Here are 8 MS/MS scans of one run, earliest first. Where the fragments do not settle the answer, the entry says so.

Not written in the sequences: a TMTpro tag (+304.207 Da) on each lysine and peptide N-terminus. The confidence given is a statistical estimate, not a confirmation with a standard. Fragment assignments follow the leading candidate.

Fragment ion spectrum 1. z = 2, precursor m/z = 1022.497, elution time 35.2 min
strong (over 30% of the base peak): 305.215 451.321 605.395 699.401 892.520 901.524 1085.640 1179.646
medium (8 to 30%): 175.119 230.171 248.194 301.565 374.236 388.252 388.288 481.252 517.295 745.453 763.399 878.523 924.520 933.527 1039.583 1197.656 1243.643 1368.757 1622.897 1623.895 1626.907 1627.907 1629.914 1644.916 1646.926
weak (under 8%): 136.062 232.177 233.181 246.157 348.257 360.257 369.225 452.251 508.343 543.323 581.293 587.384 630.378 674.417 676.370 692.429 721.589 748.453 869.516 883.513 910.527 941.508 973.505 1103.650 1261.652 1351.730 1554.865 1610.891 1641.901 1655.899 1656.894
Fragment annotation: {"y1": 451.321, "y2": 508.343, "y3": 605.395, "b1": 452.251, "b2": 581.293, "y3-H2O": 587.384, "y4-H3PO4": 674.417, "y5-H3PO4": 745.453, "y8-H3PO4": 1085.640, "y8-H3PO4^2": 543.323, "b2-CH4SO": 517.295, "b3-CH4SO": 630.378, "b3-H2O": 676.370, "b4-H3PO4": 763.399, "p-H3PO4^2": 973.505, "tag ion": 305.215}
Possible identities: {"M(+15.99)ELS(+79.97)PSRAS(+79.97)PGK": "about even", "M(+15.99)ELS(+79.97)PS(+79.97)RASPGK": "less likely"}
The doubt is over which residue is modified.

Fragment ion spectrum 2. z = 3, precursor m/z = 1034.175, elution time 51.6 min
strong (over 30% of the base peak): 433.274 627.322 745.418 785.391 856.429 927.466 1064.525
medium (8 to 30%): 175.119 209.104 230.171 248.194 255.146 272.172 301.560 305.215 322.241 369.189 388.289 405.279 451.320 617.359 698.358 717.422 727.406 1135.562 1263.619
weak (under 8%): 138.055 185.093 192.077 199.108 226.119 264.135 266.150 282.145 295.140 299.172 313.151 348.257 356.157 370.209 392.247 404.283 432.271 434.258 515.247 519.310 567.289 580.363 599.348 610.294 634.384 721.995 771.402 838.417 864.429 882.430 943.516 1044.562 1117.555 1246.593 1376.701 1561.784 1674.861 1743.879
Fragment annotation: {"y1": 175.119, "y2": 272.172, "y6": 627.322, "y7": 698.358, "y8": 785.391, "y9": 856.429, "y10": 927.466, "y11": 1064.525, "y12": 1135.562, "y13": 1263.619, "y14": 1376.701, "y16": 1561.784, "y17": 1674.861, "b1": 433.274, "b3": 617.359, "b4": 745.418, "b6": 943.516, "b7": 1044.562, "y2-NH3": 255.146, "y3-NH3": 369.189, "y6-NH3": 610.294, "y9-H2O": 838.417, "y12-H2O": 1117.555, "y13-NH3": 1246.593, "y18-H3PO4": 1743.879, "b3-H2O": 599.348, "b4-H2O": 727.406, "a1": 405.279, "a4": 717.422, "int(PS)": 185.093, "int(PT)": 199.108, "int(AH)": 209.104, "int(QP)": 226.119, "int(PSQ-H2O)": 295.140, "int(LGQ)": 299.172, "int(PSQ)": 313.151, "int(PGSN)": 356.157, "int(QLQ)": 370.209, "int(PTTSQ)": 515.247, "tag ion": 305.215}
Possible identities: {"QPSQPTTSQS(+79.97)LGQLQAHAASAPGSNPR": "about even", "QPSQPTTS(+79.97)QSLGQLQAHAASAPGSNPR": "about even"}
The doubt is over which residue is modified.

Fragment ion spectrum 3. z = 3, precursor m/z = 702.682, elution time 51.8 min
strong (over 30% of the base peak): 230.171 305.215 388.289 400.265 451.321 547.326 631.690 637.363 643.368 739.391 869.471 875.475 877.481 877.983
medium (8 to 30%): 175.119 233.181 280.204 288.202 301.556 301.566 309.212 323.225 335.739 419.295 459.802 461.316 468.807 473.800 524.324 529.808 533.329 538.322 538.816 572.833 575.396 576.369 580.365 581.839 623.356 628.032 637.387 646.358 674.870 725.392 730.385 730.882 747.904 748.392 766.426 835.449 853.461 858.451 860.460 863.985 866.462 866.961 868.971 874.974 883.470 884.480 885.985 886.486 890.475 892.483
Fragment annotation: {"y1": 451.321, "y2": 580.365, "y3": 637.387, "y4": 766.426, "b1": 461.316, "b2^2": 309.212, "y5-H3PO4": 835.449, "b4-H3PO4^2": 400.265, "b5-H3PO4^2": 473.800, "b6-H3PO4^2": 538.322, "tag ion": 305.215}
Possible identities: {"RRLS(+79.97)FES(+79.97)EGEK": "almost certain"}
Share of listed intensity explained: 20%; Cleavages seen: 6 of 10; Stretches of unproven order: L3-S7

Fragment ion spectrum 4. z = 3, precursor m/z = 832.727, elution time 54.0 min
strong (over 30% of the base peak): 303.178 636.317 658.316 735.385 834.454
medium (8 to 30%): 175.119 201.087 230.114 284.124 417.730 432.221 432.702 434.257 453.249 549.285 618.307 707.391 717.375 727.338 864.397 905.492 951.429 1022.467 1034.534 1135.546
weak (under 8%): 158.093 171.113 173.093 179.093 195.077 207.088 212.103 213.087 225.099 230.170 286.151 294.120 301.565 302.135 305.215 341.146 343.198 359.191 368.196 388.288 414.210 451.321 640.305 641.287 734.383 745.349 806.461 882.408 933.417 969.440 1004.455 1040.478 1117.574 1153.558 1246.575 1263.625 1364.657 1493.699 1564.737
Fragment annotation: {"y1": 175.119, "y2": 303.178, "y3": 432.221, "y5": 658.316, "b1": 434.257, "b2": 549.285, "b3": 636.317, "b4": 735.385, "b5": 834.454, "b6": 905.492, "b7": 1034.534, "y1-NH3": 158.093, "y2-NH3": 286.151, "y3-H2O": 414.210, "y5-H2O": 640.305, "y5-NH3": 641.287, "y6-H3PO4": 727.338, "y7-H3PO4": 864.397, "y7-H3PO4^2": 432.702, "y8-H3PO4": 951.429, "y9-H3PO4": 1022.467, "y10-H3PO4": 1135.546, "y12-H3PO4": 1364.657, "y13-H3PO4": 1493.699, "y14-H3PO4": 1564.737, "b3-H2O": 618.307, "b4-H2O": 717.375, "b8-H2O": 1117.574, "a4": 707.391, "a5": 806.461, "int(VA)": 171.113, "int(AE-CO)": 173.093, "int(AE)": 201.087, "int(SH-H2O)": 207.088, "int(TQ-H2O)": 212.103, "int(SH)": 225.099, "int(TQ)": 230.114, "int(DSV-H2O)": 284.124, "int(DSV)": 302.135, "int(TQL)": 343.198, "tag ion": 305.215}
Possible identities: {"EDSVVAETQLASHS(+79.97)PEEQR": "highly likely", "EDSVVAETQLAS(+79.97)HSPEEQR": "less likely"}
The doubt is over which residue is modified.
Share of listed intensity explained: 84%; Cleavages seen: 11 of 18; Stretches of unproven order: T8-S14, P15-E16

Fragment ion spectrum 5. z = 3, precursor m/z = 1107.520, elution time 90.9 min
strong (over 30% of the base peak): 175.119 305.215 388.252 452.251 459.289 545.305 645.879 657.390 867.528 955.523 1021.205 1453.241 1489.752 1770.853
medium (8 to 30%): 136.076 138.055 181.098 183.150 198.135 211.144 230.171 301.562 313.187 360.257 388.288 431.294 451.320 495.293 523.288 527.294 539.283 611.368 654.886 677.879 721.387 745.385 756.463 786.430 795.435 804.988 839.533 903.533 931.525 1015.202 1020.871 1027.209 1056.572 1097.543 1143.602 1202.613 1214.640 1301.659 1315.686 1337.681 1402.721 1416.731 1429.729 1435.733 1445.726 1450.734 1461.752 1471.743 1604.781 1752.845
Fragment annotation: {"y1": 175.119, "y4": 545.305, "y6": 745.385, "y8": 955.523, "y9": 1056.572, "y10": 1143.602, "y11": 1214.640, "y12": 1315.686, "y13": 1402.721, "y14": 1489.752, "y15": 1604.781, "b1": 452.251, "b2": 523.288, "b4": 721.387, "b6": 931.525, "y4-H2O": 527.294, "y14-H2O": 1471.743, "y17-H3PO4": 1770.853, "b2-CH4SO": 459.289, "b4-CH4SO": 657.390, "b6-CH4SO": 867.528, "b10-H3PO4^2": 677.879, "a2": 495.293, "a6": 903.533, "int(PI-CO)": 183.150, "int(PI)": 211.144, "int(PIAEQ)": 539.283, "tag ion": 305.215}
Possible identities: {"M(+15.99)APTPIPTRS(+79.97)PS(+79.97)DSSTASTPIAEQIER": "highly likely", "M(+15.99)APTPIPT(+79.97)RSPS(+79.97)DSSTASTPIAEQIER": "less likely"}
The doubt is over which residue is modified.
Share of listed intensity explained: 55%; Cleavages seen: 15 of 26; Stretches of unproven order: P3-T4, P5-I6, P7-S12, P20-I21, A22-E23, Q24-E26

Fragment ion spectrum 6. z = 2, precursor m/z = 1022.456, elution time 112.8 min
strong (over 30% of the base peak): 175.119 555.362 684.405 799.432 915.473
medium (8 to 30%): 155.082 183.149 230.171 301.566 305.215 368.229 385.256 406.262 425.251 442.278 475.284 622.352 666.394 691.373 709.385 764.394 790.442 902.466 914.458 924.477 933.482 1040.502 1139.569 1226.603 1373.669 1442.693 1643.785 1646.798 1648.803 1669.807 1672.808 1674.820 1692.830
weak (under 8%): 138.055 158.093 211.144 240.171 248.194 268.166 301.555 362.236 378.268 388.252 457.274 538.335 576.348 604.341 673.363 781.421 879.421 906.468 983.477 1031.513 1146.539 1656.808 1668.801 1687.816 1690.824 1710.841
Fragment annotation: {"y1": 175.119, "y3": 385.256, "y4": 442.278, "y5": 555.362, "y6": 684.405, "y7": 799.432, "y8": 914.458, "b1": 406.262, "y1-NH3": 158.093, "y3-NH3": 368.229, "y4-NH3": 425.251, "y5-NH3": 538.335, "y6-H2O": 666.394, "y7-H2O": 781.421, "y9-H3PO4": 983.477, "y10-H3PO4": 1040.502, "y11-H3PO4": 1139.569, "y12-H3PO4": 1226.603, "y13-H3PO4": 1373.669, "b2-H3PO4": 475.284, "b3-H3PO4": 622.352, "b4-H3PO4": 709.385, "a1": 378.268, "int(GP)": 155.082, "int(PI-CO)": 183.149, "int(PI)": 211.144, "int(LGP)": 268.166, "tag ion": 305.215}
Possible identities: {"TS(+79.97)FSVGS(+79.97)DDELGPIR": "highly likely"}
Share of listed intensity explained: 62%; Cleavages seen: 8 of 14; Stretches of unproven order: S2-S7, P13-I14

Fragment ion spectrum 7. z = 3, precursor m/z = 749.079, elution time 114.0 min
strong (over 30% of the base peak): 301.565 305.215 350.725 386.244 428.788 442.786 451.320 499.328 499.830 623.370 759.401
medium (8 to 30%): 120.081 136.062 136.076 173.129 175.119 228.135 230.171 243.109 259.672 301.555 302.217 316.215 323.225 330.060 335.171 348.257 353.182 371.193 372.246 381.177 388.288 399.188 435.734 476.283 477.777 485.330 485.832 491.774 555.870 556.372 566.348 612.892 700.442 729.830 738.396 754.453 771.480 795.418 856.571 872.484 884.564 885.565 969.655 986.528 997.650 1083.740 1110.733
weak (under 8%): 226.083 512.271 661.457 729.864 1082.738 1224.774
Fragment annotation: {"y1": 451.320, "y2": 566.348, "y3": 623.370, "b2^2": 259.672, "b3^2": 316.215, "b6^2": 491.774, "b4-H3PO4": 700.442, "b4-H3PO4^2": 350.725, "b5-H3PO4": 771.480, "b5-H3PO4^2": 386.244, "b6-H3PO4": 884.564, "b6-H3PO4^2": 442.786, "b7-H3PO4": 997.650, "b7-H3PO4^2": 499.328, "b8-H3PO4": 1110.733, "b8-H3PO4^2": 555.870, "b9-H3PO4": 1224.774, "b9-H3PO4^2": 612.892, "tag ion": 305.215, "b7-H3PO4^2+i": 499.830, "b8-H3PO4^2+i": 556.372, "b6-H3PO4+i": 885.565}
Possible identities: {"RGIS(+79.97)ALLLNQGNGDK at M+1": "highly likely"}
Share of listed intensity explained: 47%; Cleavages seen: 6 of 14; Stretches of unproven order: R1-G2, S4-L6, L7-N12

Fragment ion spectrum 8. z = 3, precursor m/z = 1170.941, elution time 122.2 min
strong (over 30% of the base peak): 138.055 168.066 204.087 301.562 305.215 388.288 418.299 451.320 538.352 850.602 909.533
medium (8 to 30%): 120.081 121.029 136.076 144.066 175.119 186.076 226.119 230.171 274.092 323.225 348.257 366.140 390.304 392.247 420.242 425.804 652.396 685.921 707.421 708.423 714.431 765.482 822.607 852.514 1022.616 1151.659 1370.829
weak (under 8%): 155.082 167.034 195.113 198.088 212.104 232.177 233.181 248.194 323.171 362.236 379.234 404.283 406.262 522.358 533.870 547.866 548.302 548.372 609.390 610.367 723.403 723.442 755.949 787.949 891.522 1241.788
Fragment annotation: {"y1": 451.320, "y2": 538.352, "y3": 652.396, "y4": 765.482, "y5": 852.514, "y6": 909.533, "y7": 1022.616, "y8": 1151.659, "b1": 418.299, "b2": 850.602, "b2^2": 425.804, "b4^2": 547.866, "b5": 1241.788, "b6": 1370.829, "b6^2": 685.921, "b7^2": 714.431, "b8^2": 787.949, "y6-H2O": 891.522, "a1": 390.304, "a2": 822.607, "imm. F": 120.081, "tag ion": 305.215, "b4^2+i": 548.372}
Possible identities: {"LKPFFEGM(+15.99)SQS(+79.97)SSQTEIGSLNSK": "less likely", "LKPFFEGM(+15.99)SQSS(+79.97)SQTEIGSLNSK": "less likely", "LKPFFEGM(+15.99)SQSSS(+79.97)QTEIGSLNSK": "less likely", "LKPFFEGM(+15.99)S(+79.97)QSSSQTEIGSLNSK": "less likely"}
The doubt is over which residue is modified.

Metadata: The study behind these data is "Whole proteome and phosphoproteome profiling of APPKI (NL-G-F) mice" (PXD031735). Species of origin: Mus musculus. Sample details: material: brain. Proteins were digested with trypsin. Fragment spectra were generated by HCD and measured on Q Exactive HF.